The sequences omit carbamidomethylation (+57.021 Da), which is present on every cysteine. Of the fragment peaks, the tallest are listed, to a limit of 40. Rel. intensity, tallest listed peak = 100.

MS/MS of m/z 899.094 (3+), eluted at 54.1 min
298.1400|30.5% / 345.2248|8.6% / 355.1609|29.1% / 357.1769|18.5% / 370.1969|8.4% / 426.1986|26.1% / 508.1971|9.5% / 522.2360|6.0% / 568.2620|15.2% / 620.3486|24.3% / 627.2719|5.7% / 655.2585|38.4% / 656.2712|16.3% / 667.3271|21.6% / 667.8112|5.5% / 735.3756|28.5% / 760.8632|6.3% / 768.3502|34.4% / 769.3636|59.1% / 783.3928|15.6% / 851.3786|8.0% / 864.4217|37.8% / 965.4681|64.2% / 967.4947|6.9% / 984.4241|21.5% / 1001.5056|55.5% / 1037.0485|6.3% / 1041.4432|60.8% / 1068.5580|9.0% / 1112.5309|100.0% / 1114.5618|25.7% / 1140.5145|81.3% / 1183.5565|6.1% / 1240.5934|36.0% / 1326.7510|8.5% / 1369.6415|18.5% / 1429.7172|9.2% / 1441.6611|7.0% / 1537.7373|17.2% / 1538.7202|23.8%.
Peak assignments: y9 = 1112.5309 | b10-NH3 = 1140.5145 | y8 = 965.4681 | b9-NH3 = 1041.4432 | y14++ = 769.3636 | b5-NH3 = 655.2585 | y7 = 864.4217 | y11 = 1240.5934 | b6-NH3 = 768.3502 | PAE internal = 298.1400 | PAEG internal = 355.1609 | y6 = 735.3756 | PAEGA internal = 426.1986 | y5 = 620.3486 | b8-NH3 = 984.4241 | y12 = 1369.6415 | y14 = 1537.7373 | b4-NH3 = 508.1971 | y3 = 345.2248 | y14-NH3++ = 760.8632 | y10 = 1183.5565
Sequence: CLHNFLTDGVPAEGAFTEDFQGLR picked at isotope +1 0.90
Elemental formula: C119H176N32O38S
Matched intensity: 73%
Bond coverage: 10 of 23
Protein: Gasdermin-D (GSDMD, P57764)
Neutral mass: 2694.260 Da (M+1 peak)

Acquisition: The sample material stems from Homo sapiens. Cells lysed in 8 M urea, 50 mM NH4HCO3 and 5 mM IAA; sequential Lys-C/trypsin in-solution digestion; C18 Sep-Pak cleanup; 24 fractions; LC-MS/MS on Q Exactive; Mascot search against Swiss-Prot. Sample conditions: run type: fraction series; strain: MHCC97H; material: cells; health: hepatocellular carcinoma; method: Q Exactive, data-dependent LC-MS/MS; fraction: fraction 11. Fragmentation = HCD.